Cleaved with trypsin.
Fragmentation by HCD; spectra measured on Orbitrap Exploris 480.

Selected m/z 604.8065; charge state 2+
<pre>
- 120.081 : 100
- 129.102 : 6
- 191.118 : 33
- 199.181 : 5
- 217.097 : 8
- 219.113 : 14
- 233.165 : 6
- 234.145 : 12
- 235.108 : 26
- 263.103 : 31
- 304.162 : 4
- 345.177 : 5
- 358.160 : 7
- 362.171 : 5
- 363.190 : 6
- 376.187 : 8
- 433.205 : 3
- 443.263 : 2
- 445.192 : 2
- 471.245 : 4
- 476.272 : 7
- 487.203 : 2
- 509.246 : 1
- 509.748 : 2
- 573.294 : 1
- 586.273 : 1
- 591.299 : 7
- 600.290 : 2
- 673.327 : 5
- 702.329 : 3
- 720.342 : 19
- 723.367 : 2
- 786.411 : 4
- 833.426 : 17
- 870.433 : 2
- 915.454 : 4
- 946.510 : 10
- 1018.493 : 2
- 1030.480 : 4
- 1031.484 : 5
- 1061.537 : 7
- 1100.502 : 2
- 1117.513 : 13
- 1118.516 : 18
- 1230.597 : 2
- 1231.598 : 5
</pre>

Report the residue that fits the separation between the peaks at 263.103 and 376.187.
Peak-to-peak difference 113.084; matches leucine or isoleucine (L/I), residue mass 113.084.

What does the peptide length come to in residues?
10 residues.

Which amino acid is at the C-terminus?
Lysine, written K.

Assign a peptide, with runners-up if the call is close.
FDLLEDIESK, confident, 99%

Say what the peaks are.
120.081: Imm-F, 129.102: y1-18, 234.145: y2, 235.108: a2, 263.103: b2, 345.177: y3-18, 358.160: internal LED, 363.190: y3, 376.187: b3, 445.192: internal DIES, 471.245: internal DLLE, 476.272: y4, 487.203: internal EDIE, 573.294: y5-18, 591.299: y5, 702.329: y6-18, 720.342: y6, 833.426: y7, 946.510: y8, 1061.537: y9

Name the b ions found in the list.
b2 and b3.